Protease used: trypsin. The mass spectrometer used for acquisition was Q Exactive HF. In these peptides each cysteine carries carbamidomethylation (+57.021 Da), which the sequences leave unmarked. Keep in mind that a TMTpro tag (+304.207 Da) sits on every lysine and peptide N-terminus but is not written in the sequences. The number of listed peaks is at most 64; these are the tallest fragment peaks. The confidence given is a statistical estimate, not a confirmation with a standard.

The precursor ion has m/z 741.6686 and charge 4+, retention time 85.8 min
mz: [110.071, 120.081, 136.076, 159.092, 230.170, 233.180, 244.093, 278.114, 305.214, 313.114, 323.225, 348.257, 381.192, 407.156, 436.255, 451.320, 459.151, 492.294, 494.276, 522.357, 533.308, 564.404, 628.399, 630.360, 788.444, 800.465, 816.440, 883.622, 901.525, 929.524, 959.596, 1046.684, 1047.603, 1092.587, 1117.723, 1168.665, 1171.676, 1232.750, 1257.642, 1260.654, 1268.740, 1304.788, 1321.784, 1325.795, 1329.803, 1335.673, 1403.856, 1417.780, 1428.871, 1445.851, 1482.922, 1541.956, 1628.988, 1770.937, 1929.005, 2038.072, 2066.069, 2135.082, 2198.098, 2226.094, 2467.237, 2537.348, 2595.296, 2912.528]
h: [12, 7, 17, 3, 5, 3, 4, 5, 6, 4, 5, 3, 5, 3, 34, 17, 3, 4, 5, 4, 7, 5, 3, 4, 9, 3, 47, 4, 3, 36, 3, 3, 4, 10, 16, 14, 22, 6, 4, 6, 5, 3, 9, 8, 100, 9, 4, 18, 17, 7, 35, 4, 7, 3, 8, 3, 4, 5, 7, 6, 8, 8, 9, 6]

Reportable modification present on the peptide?
No reportable modification.

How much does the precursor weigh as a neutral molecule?
Take the m/z, subtract 1.00728, multiply what remains by 4, and you get 2962.645 Da.

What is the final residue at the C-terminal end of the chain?
The residue is lysine (K).

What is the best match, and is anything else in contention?
MPPWIYNESLVPDAYKK [confident, 99%]

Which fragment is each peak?
* 1329.803 = y6
* 816.440 = b4
* 929.524 = b5
* 436.255 = b1
* 1428.871 = y7
* 136.076 = imm Y
* 451.320 = y1
* 1117.723 = y4
* 1092.587 = b6
* 1335.673 = b8
* 788.444 = a4
* 533.308 = b2
* 1628.988 = y9
* 305.214 = whole tag
* 1232.750 = y5
* 381.192 = internal PPW
* 278.114 = internal YN
* 494.276 = internal PPWI
* 244.093 = internal NE
* 630.360 = b3
* 1541.956 = y8
* 883.622 = y2
* 159.092 = imm W
* 407.156 = internal YNE
* 1046.684 = y3
* 901.525 = a5

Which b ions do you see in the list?
b1, b2, b3, b4, b5, b6 and b8.

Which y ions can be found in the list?
y1, y2, y3, y4, y5, y6, y7, y8 and y9.

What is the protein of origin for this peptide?
Synergin gamma (Synrg, Q9JKC9), residues 387 to 403.